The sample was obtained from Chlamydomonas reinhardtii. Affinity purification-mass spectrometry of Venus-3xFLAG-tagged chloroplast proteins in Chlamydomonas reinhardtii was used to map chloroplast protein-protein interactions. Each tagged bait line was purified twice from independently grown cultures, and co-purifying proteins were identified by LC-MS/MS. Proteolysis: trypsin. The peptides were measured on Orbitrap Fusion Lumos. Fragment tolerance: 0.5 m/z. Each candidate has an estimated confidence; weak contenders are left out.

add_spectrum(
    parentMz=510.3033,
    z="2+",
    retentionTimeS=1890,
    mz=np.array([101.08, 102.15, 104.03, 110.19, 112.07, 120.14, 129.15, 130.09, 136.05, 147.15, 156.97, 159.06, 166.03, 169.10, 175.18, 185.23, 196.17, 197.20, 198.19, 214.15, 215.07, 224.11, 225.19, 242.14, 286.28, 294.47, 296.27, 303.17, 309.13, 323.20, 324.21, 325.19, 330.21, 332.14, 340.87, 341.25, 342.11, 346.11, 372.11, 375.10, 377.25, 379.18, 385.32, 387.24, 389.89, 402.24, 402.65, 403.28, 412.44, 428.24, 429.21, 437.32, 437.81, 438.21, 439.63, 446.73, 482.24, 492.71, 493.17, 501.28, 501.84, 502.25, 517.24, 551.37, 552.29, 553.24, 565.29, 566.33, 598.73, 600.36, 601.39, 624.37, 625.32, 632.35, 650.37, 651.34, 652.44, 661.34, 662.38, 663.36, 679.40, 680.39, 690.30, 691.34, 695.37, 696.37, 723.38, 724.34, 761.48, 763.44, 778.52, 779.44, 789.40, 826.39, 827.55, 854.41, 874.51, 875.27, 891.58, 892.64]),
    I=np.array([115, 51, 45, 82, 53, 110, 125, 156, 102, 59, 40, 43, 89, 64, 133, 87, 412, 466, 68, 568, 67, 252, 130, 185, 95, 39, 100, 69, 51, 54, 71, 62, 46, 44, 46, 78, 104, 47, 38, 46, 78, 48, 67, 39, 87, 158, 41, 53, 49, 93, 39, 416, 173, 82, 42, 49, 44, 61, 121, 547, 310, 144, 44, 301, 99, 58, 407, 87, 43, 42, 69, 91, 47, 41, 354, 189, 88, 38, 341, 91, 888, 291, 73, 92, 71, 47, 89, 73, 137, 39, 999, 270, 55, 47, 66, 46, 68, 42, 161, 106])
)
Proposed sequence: QLVNYVRK - 0.99
PTMs: none; Backbone bonds with an ion: 7 of 7; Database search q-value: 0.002; Order taken from the database: none
Fragment matches: 101.08 a1, 129.15 y1-H2O, 130.09 y1-NH3, 136.05 imm Y, 147.15 y1, 214.15 a2, 224.11 b2-H2O, 242.14 b2, 303.17 y2, 323.20 b3-H2O, 324.21 b3-NH3, 341.25 b3, 385.32 y3-NH3, 389.89 y6^2, 402.24 y3, 437.32 b7^2 or b4-H2O, 501.28 parent-H2O^2, 565.29 y4, 566.33 y4 isotope, 600.36 b5-H2O, 601.39 b5-NH3, 661.34 y5-H2O, 662.38 y5-NH3, 663.36 y5-NH3 isotope, 679.40 y5, 680.39 y5 isotope, 778.52 y6, 779.44 y6 isotope, 874.51 y7-NH3, 891.58 y7, 892.64 y7 isotope